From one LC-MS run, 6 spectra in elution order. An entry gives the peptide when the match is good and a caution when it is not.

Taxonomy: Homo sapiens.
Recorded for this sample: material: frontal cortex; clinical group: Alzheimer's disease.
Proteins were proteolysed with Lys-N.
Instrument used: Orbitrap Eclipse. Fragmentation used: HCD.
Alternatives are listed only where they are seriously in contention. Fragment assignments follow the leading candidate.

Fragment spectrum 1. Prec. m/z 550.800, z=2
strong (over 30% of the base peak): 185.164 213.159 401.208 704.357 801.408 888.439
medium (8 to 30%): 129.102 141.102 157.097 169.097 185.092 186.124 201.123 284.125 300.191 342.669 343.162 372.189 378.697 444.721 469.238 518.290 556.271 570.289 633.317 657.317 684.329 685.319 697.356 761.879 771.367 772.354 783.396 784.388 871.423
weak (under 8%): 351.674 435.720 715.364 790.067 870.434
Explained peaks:
  141.10 int(PA-CO)
  157.10 int(SP-CO)
  169.10 int(PA)
  185.09 int(SP)
  185.16 a2
  201.12 int(LS)
  213.16 b2
  284.13 int(PAD)
  300.19 b3
  372.19 int(ADK(cam))
  401.21 y7 2+
  435.72 y8-H2O 2+
  444.72 y8 2+
  469.24 int(PADK(cam))
  518.29 y4
  570.29 int(PADK(cam)T)
  633.32 y5
  684.33 int(PADK(cam)TN)
  704.36 y6
  783.40 y7-H2O
  784.39 y7-NH3
  801.41 y7
  870.43 y8-H2O
  888.44 y8
Rank 1: VLSPADK(cam)TNV 0.65
Neutral mass: 1099.585 Da

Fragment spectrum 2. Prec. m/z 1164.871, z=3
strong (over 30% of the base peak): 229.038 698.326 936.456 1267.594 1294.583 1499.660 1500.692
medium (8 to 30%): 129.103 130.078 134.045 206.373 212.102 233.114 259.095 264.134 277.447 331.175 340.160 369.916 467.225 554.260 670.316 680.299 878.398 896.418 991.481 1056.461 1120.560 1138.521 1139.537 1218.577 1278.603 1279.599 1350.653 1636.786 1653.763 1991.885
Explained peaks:
  134.05 y1
  212.10 int(PGG)
  233.11 y2
  340.16 int(PGGGA)
  467.23 int(PPSGGA)
  936.46 b9
  1294.58 b13
  1499.66 y16
  1500.69 b34 2+
  1991.89 b22
Rank 1: KLYQSAGGMPGGM(ox)PGGFPGGGAPPSGGASSGPTIEEVD with an M+2 precursor 0.50; else KLYQSAGGMP(ox)GGMPGGFPGGGAPPSGGASSGPTIEEVD with an M+2 precursor 0.05
The fragments leave the site open.
Neutral mass: 3491.591 Da (M+2 peak)

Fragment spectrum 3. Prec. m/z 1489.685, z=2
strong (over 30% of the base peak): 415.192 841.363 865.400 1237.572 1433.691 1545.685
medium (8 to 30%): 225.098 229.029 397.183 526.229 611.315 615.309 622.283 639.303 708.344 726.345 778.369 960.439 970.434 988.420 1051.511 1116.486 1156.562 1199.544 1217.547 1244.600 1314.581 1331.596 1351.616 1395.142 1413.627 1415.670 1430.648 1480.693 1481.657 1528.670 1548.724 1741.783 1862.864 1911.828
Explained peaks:
  225.10 int(HS)
  397.18 b4
  415.19 y4
  526.23 b5
  611.32 a6
  615.31 y6
  622.28 b6-NH3
  639.30 b6
  708.34 b7-H2O
  726.35 b7
  778.37 y7
  841.36 b8
  865.40 y8
  960.44 a9
  970.43 b9-H2O
  988.42 b9
  1051.51 y10
  1116.49 b10
  1199.54 b11-H2O
  1217.55 b11
  1237.57 y12
  1314.58 b12-NH3
  1331.60 b12
  1413.63 b13-NH3
  1415.67 y14-H2O
  1430.65 b13
  1433.69 y14
  1480.69 precursor-H2O 2+
  1528.67 b14-NH3
  1545.69 b14
  1548.72 y15
  1741.78 b16
  1862.86 y18
Rank 1: KN(-nh3)GNELSDFQTNVDPVGESVSYSIHSTA 0.35; else KNGN(-nh3)ELSDFQTNVDPVGESVSYSIHSTA 0.35
The fragments leave the site open.
Neutral mass: 2977.355 Da

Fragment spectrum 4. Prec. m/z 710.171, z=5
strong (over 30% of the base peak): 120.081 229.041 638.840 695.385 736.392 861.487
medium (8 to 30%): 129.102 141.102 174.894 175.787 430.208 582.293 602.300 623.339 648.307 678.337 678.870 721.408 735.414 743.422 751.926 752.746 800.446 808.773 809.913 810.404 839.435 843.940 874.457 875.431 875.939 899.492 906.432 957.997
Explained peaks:
  120.08 immonium F
  602.30 y6
  623.34 y12 2+
  678.87 b12 2+
  735.41 b13 2+
  736.39 y14 2+
  809.91 y15 2+
  875.43 y16 2+
  875.94 y16 2+ isotope
Rank 1: KVSNTLESRLDLIAQQMM(ox)PEVRGALFGANANR with an M+1 precursor 0.40; else KVSNTLESRLDLIAQQM(ox)MPEVRGALFGANANR with an M+1 precursor 0.10; else KVSNTLESRLDLIAQQ(deam)MM(ox)PEVRGALFGANANR 0.05
Neutral mass: 3545.819 Da (M+1 peak)

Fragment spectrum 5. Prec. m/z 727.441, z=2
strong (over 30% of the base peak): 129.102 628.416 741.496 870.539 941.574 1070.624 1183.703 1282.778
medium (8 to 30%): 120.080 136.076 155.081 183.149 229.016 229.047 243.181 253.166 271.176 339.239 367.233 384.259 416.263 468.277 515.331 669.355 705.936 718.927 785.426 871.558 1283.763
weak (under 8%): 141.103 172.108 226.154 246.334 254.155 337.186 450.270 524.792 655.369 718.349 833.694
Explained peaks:
  172.11 b1
  243.18 a2
  253.17 b2-H2O
  254.16 b2-NH3
  271.18 b2
  367.23 b3-NH3
  384.26 b3
  416.26 y3
  515.33 y4
  628.42 y5
  718.93 precursor-NH3 2+
  741.50 y6
  870.54 y7
  941.57 y8
  1070.62 y9
  1183.70 y10
  1282.78 y11
Rank 1: (carb)-KVLEAELLVLRQ 0.90
Elemental formula: C65H116N18O19
Calculated monoisotopic mass: 1452.8664 Da
Share of listed intensity explained: 60%
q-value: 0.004
Neutral mass: 1452.867 Da

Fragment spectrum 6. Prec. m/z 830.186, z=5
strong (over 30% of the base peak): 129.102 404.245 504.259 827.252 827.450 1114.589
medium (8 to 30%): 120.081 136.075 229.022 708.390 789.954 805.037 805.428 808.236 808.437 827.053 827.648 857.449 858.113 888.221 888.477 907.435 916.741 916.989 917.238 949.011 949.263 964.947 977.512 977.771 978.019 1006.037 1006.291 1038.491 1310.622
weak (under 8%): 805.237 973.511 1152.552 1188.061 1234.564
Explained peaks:
  120.08 immonium F
  136.08 immonium Y
  504.26 y4
  907.44 y15 2+
  964.95 y16 2+
  1038.49 y17 2+
  1152.55 y19 2+
  1188.06 y20 2+
  1234.56 b12
Rank 1: KTVGM(ox)VAGDEETYEVFADLFDPVIQERHN(deam)GYDPRTM 0.55; else KTVGM(ox)VAGDEETYEVFADLFDPVIQ(deam)ERHNGYDPRTM 0.05
The fragments leave the site open.
Neutral mass: 4145.894 Da